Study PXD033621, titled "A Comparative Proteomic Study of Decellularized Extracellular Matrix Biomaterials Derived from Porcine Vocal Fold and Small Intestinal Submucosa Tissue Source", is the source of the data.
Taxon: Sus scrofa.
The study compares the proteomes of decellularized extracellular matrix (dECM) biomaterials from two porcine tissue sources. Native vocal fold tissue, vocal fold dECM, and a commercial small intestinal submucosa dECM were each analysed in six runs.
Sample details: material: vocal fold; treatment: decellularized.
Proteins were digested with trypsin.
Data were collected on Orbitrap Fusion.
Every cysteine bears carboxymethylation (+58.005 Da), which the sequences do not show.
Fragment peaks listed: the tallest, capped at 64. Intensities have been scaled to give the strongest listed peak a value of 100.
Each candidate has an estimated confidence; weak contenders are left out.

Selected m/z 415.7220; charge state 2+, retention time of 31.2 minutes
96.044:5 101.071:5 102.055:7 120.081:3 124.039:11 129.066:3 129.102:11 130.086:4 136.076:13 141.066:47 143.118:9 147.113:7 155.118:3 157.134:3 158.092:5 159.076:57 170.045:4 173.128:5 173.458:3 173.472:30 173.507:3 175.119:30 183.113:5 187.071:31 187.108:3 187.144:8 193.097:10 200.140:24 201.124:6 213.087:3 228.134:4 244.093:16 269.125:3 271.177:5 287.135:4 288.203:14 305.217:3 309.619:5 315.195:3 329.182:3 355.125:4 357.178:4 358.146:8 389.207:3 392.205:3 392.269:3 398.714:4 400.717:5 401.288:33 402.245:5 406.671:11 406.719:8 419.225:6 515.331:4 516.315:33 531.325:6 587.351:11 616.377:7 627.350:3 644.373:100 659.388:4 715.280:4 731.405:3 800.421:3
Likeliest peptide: GEGADLLR
Certainty: 0.99
Modifications: none | Elemental formula: C34H59N11O13 | Calculated monoisotopic mass: 829.4294 Da | Precursor error: +0.1 ppm | Intensity explained: 53% | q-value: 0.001 | Observed mass: 829.429 Da | Residues whose order the peaks leave open: G1-E2
Identified fragments: 175.119 is y1, 288.203 is y2, 401.288 is y3, 516.315 is y4, 587.351 is y5, 644.373 is y6, 187.071 is b2, 244.093 is b3, 158.092 is y1-NH3, 271.177 is y2-NH3, 627.350 is y6-NH3, 159.076 is a2, 406.719 is parent-H2O++, 101.071 is internal GA-CO, 129.066 is internal GA, 357.178 is internal GADL, 102.055 is immonium E